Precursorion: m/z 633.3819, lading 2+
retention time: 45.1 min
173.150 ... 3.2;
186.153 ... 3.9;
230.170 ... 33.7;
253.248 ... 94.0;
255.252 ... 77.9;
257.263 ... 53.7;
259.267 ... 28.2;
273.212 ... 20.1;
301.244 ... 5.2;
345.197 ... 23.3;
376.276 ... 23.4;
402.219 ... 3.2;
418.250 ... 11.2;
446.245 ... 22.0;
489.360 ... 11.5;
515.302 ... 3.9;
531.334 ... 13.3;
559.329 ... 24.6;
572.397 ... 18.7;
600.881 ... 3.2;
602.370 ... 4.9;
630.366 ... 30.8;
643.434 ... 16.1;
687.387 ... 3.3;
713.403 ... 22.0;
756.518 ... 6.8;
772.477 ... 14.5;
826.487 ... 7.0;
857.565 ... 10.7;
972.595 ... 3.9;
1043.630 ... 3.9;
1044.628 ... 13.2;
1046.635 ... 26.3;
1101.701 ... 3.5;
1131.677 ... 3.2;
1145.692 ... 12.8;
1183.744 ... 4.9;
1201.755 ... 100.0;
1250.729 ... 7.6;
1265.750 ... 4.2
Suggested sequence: (tmt)-DTLAM(ox)IK(tmt) (very strong)
PTMs: a TMT 6/10/11-plex tag on the N-terminus, oxidation on M5 and a TMT 6/10/11-plex tag on K7
Calculated monoisotopic mass: 1264.7467 Da
Bond coverage: 6 of 6
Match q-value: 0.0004
Protein match: NADPH-dependent aldehyde reductase 1 (KIW84_030484, A0A9D4XPH4)
Location: 84-90
Organism: Pisum sativum
Neutral mass: 1264.749 Da
Marked peaks: 230.170 whole tag, 345.197 b1, 376.276 y1, 418.250 a2, 446.245 b2, 489.360 y2, 531.334 a3, 559.329 b3, 572.397 y3-CH4SO, 602.370 a4, 630.366 b4, 643.434 y4-CH4SO, 713.403 b5-CH4SO, 756.518 y5-CH4SO, 826.487 b6-CH4SO, 857.565 y6-CH4SO, 1265.750 parent

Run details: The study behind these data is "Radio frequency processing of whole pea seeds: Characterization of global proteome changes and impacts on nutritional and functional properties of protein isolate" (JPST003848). The sample derives from Lathyrus oleraceus subsp. oleraceus. Experimental condition: material: seed protein isolate. Proteolysis: trypsin. Spectra were acquired on Q Exactive.